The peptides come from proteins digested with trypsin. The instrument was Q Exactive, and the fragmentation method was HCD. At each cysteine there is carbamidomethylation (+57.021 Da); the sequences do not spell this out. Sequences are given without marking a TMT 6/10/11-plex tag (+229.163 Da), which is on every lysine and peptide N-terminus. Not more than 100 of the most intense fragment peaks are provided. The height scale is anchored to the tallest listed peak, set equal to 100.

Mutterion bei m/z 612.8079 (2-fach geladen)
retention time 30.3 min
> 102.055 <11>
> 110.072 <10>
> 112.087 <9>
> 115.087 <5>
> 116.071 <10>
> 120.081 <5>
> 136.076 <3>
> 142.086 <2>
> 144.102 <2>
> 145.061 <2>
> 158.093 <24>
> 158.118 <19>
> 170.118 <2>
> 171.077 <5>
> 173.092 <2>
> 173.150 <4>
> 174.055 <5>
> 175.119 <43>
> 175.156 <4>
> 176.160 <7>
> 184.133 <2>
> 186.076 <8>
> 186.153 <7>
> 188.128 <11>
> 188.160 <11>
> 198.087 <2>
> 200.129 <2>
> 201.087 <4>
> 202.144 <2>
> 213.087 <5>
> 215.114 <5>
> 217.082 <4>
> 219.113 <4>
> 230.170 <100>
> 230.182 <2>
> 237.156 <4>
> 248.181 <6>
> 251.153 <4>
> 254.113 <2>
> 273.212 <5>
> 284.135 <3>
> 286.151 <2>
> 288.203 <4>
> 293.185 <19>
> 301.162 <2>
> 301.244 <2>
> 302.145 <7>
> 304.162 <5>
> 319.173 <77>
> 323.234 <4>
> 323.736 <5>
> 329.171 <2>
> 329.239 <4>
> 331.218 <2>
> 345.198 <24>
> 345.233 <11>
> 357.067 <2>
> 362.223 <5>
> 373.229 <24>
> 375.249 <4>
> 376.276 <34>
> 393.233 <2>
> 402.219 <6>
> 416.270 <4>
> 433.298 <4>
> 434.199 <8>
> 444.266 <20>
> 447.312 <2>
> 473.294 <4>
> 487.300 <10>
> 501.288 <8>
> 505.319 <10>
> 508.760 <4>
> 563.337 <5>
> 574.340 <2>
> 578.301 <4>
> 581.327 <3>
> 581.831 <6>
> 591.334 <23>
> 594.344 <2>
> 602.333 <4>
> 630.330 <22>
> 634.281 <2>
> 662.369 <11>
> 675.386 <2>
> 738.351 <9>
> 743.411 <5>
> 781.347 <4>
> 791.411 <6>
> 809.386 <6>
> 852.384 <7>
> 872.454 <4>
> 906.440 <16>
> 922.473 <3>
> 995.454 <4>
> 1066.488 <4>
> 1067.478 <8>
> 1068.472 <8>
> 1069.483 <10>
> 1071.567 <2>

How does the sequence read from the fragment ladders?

For precursor m/z 612.8079 and charge 2+: neutral mass 1223.601 Da.

y ions, from the C-terminus, starting at water plus a proton (19.018):
y1 175.119: +156.101 = R
y3 319.173: +144.054 = a gap that fits G + S (order open)
y4 434.199: +115.026 = D
y6 634.281: +200.082 = a gap that fits A + E (order open)
y7 781.347: +147.066 = F
y8 852.384: +71.037 = A
Spacing between the final y ion and MH+: 372.22 = E(+14.02) with the terminal +229.16

b series (read from the N-terminus; start 1.007, a proton):
b1 373.229: +372.222 = E(+14.02) with the terminal +229.16
b2 444.266: +71.037 = A
b3 591.334: +147.068 = F
b4 662.369: +71.035 = A
b5 791.411: +129.042 = E
b6 906.440: +115.029 = D
Mass difference, last b ion to MH+ minus H2O: 300.16 = residues not identified by this step

Together the steps give E(+14.02)AFAED<gap 144.054>R, with each open stretch written as its mass.

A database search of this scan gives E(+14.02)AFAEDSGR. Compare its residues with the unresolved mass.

144.054 = SG (calculated 144.053)
Total: 1223.599 Da calculated, 1223.601 Da from the precursor.

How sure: fairly confident
Peak identities:
| m/z | ion |
|---|---|
| 175.12 | y1 |
| 319.17 | y3 |
| 434.20 | y4 |
| 634.28 | y6 |
| 781.35 | y7 |
| 852.38 | y8 |
| 373.23 | b1 |
| 444.27 | b2 |
| 591.33 | b3 |
| 662.37 | b4 |
| 791.41 | b5 |
| 906.44 | b6 |
| 158.09 | y1-NH3 |
| 215.11 | y2-NH3 |
| 301.16 | y3-H2O |
| 302.15 | y3-NH3 |
| 345.23 | a1 |
| 416.27 | a2 |
| 563.34 | a3 |
| 102.06 | immonium E |
| 112.09 | immonium R-NH3 |
| 120.08 | immonium F |
| 230.17 | intact tag |